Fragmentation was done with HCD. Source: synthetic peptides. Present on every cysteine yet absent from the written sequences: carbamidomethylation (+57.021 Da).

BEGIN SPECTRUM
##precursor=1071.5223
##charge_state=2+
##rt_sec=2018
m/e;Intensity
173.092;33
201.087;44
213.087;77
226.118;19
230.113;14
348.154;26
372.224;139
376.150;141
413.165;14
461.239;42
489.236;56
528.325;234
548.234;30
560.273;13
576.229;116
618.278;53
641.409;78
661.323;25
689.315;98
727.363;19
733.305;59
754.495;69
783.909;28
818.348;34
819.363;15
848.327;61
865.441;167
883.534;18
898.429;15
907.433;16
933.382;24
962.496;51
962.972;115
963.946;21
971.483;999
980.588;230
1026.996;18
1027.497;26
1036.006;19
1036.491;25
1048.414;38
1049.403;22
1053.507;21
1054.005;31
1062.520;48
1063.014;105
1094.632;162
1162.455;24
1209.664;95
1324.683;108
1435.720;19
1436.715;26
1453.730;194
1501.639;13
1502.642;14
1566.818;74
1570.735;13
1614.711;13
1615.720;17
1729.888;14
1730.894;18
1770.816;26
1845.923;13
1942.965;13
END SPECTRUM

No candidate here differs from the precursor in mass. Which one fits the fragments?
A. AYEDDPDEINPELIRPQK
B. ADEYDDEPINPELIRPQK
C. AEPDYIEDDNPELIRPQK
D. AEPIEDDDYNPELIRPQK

Answer: C

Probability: 99%
Labelled peaks: 372.22 is y3, 528.33 is y4, 641.41 is y5, 754.50 is y6, 883.53 is y7, 980.59 is y8, 1094.63 is y9, 1209.66 is y10, 1324.68 is y11, 1453.73 is y12, 727.36 is y12++, 1566.82 is y13, 783.91 is y13++, 1729.89 is y14, 865.44 is y14++, 971.48 is y16++, 1036.01 is y17++, 201.09 is b2, 413.17 is b4, 576.23 is b5, 689.32 is b6, 818.35 is b7, 933.38 is b8, 1048.41 is b9, 1162.46 is b10, 1501.64 is b13, 1614.71 is b14, 1770.82 is b15, 1435.72 is y12-H2O, 1436.72 is y12-NH3, 962.97 is y16-NH3++, 1027.00 is y17-H2O++, 1027.50 is y17-NH3++, 173.09 is a2, 548.23 is a5, 661.32 is a6, 1062.52 is precursor-H2O++, 1063.01 is precursor-NH3++, 213.09 is internal-PD, 226.12 is internal-PQ, 376.15 is internal-PDY, 489.24 is internal-PDYI, 618.28 is internal-PDYIE, 733.31 is internal-PDYIED, 1502.64 is b13 iso1, 1615.72 is b14 iso1, 1730.89 is y14 iso1